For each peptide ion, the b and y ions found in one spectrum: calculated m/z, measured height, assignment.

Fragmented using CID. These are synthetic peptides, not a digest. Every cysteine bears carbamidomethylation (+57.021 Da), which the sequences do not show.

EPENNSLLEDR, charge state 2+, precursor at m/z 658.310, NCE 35
227.103  8 [b2],
290.146  399 [y2],
323.182  21 [y5++],
356.145  3 [b3],
419.188  881 [y3],
423.719  4 [y7++],
470.188  7 [b4],
480.741  10 [y8++],
532.273  999 [y4],
545.262  67 [y9++],
584.231  16 [b5],
593.789  31 [y10++],
645.357  328 [y5],
671.263  14 [b6],
732.389  666 [y6],
784.347  9 [b7],
846.432  258 [y7],
897.431  9 [b8],
960.474  136 [y8],
1026.474  22 [b9],
1089.517  31 [y9],
1141.501  17 [b10],
1186.570  1 [y10]

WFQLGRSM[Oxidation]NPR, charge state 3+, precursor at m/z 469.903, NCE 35
175.119  4 [y1],
272.172  11 [y2],
310.645  2 [y5++],
334.155  122 [b2],
386.215  13 [y3],
388.695  12 [y6++],
394.714  11 [b6++],
417.206  215 [y7++],
462.214  28 [b3],
473.748  84 [y8++],
511.747  1 [b8++],
533.250  6 [y4],
537.777  999 [y9++],
568.769  1 [b9++],
575.298  20 [b4],
611.311  335 [y10++],
617.295  3 [b10++],
620.282  6 [y5],
632.319  2 [b5],
788.420  1 [b6],
833.405  1 [y7]

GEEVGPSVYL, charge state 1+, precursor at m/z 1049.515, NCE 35
295.165  3 [y2],
316.114  2 [b3],
394.234  15 [y3],
415.182  15 [b4],
472.204  14 [b5],
481.266  5 [y4],
569.257  58 [b6],
578.318  255 [y5],
635.340  487 [y6],
656.289  63 [b7],
734.408  310 [y7],
755.357  999 [b8],
863.451  120 [y8],
918.420  726 [b9],
992.494  1 [y9]

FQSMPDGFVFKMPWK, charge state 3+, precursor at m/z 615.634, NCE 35
276.134  91 [b2],
281.146  1 [y4++],
333.192  2 [y2],
345.194  15 [y5++],
363.166  12 [b3],
418.728  9 [y6++],
430.245  9 [y3],
468.262  9 [y7++],
494.207  10 [b4],
541.796  5 [y8++],
561.285  22 [y4],
570.307  49 [y9++],
591.260  7 [b5],
676.347  179 [y11++],
689.380  9 [y5],
706.286  6 [b6],
708.328  4 [b12++],
741.867  115 [y12++],
763.308  2 [b7],
785.383  999 [y13++],
836.449  17 [y6],
849.413  24 [y14++],
849.894  24 [b14++],
910.376  3 [b8],
935.517  4 [y7],
1009.445  5 [b9],
1082.586  2 [y8],
1139.607  7 [y9],
1156.513  1 [b10],
1254.634  1 [y10],
1284.608  1 [b11],
1351.687  2 [y11],
1415.649  1 [b12]

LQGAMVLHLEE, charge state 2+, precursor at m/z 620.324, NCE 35
242.150  201 [b2],
277.103  14 [y2],
299.171  45 [b3],
370.203  43 [y6++],
370.208  43 [b4],
390.187  29 [y3],
425.734  18 [b8++],
435.723  3 [y7++],
471.242  5 [y8++],
499.752  3 [y9++],
501.249  39 [b5],
527.246  160 [y4],
546.797  499 [b10++],
563.782  66 [y10++],
600.317  66 [b6],
640.330  201 [y5],
713.401  56 [b7],
739.398  171 [y6],
850.460  72 [b8],
870.439  224 [y7],
941.476  68 [y8],
963.544  100 [b9],
998.498  999 [y9],
1092.587  121 [b10],
1126.556  9 [y10]

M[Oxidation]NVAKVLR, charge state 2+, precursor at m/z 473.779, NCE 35
175.119  490 [y1],
258.187  38 [y4++],
262.086  404 [b2],
288.203  204 [y2],
293.705  14 [y5++],
330.181  124 [b6++],
343.240  193 [y6++],
361.154  439 [b3],
387.271  448 [y3],
400.261  283 [y7++],
432.191  245 [b4],
515.366  315 [y4],
560.286  28 [b5],
586.404  999 [y5],
659.354  72 [b6],
685.472  467 [y6],
772.439  142 [b7],
799.515  245 [y7]

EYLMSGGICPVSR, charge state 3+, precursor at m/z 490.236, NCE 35
175.119  9 [y1],
181.113  1 [y3++],
229.640  177 [y4++],
262.151  43 [y2],
293.113  10 [b2],
309.655  258 [y5++],
361.219  41 [y3],
366.197  25 [y6++],
394.708  96 [y7++],
406.197  16 [b3],
423.219  8 [y8++],
458.272  999 [y4],
466.735  16 [y9++],
532.255  23 [y10++],
537.238  11 [b4],
588.797  40 [y11++],
618.303  221 [y5],
624.270  8 [b5],
670.328  7 [y12++],
681.291  15 [b6],
731.387  2 [y6],
738.313  30 [b7],
788.408  3 [y7],
845.430  1 [y8],
851.397  48 [b8],
932.462  1 [y9],
1011.427  17 [b9]

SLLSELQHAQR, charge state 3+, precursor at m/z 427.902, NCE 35
152.092  1 [y2++],
175.119  15 [y1],
201.123  95 [b2],
256.140  3 [y4++],
303.178  1 [y2],
314.207  31 [b3],
320.170  3 [y5++],
374.215  4 [y3],
376.712  8 [y6++],
401.239  6 [b4],
441.233  15 [y7++],
484.749  148 [y8++],
490.264  1 [b9++],
511.274  2 [y4],
530.282  2 [b5],
541.291  999 [y9++],
554.293  1 [b10++],
597.833  4 [y10++],
639.332  1 [y5],
643.366  2 [b6],
752.416  1 [y6],
771.425  1 [b7],
881.459  1 [y7],
908.484  1 [b8]

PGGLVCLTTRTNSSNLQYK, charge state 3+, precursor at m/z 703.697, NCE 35
212.103  54 [b3],
276.163  12 [y4++],
310.176  44 [y2],
325.187  155 [b4],
333.184  8 [y5++],
376.701  8 [y6++],
420.217  19 [y7++],
424.255  112 [b5],
438.235  21 [y3],
477.238  14 [y8++],
528.287  55 [b10++],
551.319  29 [y4],
578.811  42 [b11++],
584.286  60 [b6],
605.812  39 [y10++],
635.832  66 [b12++],
656.336  91 [y11++],
665.362  68 [y5],
679.348  88 [b13++],
697.370  90 [b7],
706.860  18 [y12++],
722.864  29 [b14++],
752.394  40 [y6],
763.402  186 [y13++],
779.886  82 [b15++],
798.418  50 [b8],
836.428  35 [b16++],
839.426  77 [y7],
892.952  999 [y15++],
899.466  39 [b9],
900.457  94 [b17++],
949.494  134 [y16++],
953.469  56 [y8],
978.004  477 [y17++],
981.989  53 [b18++],
1006.515  737 [y18++],
1054.516  32 [y9],
1055.567  28 [b10],
1156.614  10 [b11],
1270.657  5 [b12],
1311.665  1 [y11],
1357.689  3 [b13],
1412.713  1 [y12],
1444.721  3 [b14],
1558.764  5 [b15],
1671.848  1 [b16]

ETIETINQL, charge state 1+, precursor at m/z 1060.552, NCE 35
344.182  21 [b3],
374.203  124 [y3],
473.224  46 [b4],
487.287  109 [y4],
574.272  164 [b5],
588.335  231 [y5],
687.356  461 [b6],
717.378  258 [y6],
801.399  264 [b7],
830.462  154 [y7],
929.457  999 [b8],
931.509  6 [y8]

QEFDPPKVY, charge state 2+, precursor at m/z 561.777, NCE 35
182.081  219 [y1],
258.108  45 [b2],
281.150  78 [y2],
302.179  24 [y5++],
405.177  33 [b3],
409.245  28 [y3],
421.706  102 [b7++],
433.226  36 [y7++],
471.240  722 [b8++],
506.297  62 [y4],
520.204  237 [b4],
603.350  999 [y5],
617.257  9 [b5],
714.309  23 [b6],
718.377  53 [y6],
842.404  56 [b7],
865.445  71 [y7],
941.473  381 [b8],
994.488  2 [y8]